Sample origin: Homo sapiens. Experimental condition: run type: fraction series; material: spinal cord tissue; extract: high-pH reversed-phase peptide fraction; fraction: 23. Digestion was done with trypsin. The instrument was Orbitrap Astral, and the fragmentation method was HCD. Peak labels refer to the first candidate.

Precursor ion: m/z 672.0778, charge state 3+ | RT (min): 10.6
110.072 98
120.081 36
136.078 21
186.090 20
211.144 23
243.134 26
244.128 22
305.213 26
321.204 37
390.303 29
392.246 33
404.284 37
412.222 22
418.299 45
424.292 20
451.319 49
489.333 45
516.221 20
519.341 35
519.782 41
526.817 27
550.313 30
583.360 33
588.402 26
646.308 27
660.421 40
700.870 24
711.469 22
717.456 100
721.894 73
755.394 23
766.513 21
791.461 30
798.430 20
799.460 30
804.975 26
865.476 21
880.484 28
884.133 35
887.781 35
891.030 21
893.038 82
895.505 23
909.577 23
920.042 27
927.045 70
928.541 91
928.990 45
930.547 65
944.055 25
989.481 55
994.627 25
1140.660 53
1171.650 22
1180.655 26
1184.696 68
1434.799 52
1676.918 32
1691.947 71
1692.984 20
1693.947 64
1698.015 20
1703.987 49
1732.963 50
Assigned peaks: 136.078: immonium Y | 305.213: tag ion | 390.303: a1 | 418.299: b1 | 451.319: y1 | 489.333: b2 | 717.456: b4 | 1184.696: y7
Interpretation: (tmtpro)-LALDIEIATYRK(tmtpro)
Reliability: strong, 90%
Mass error: -0.2 ppm; Precursor neutral mass: 2013.212 Da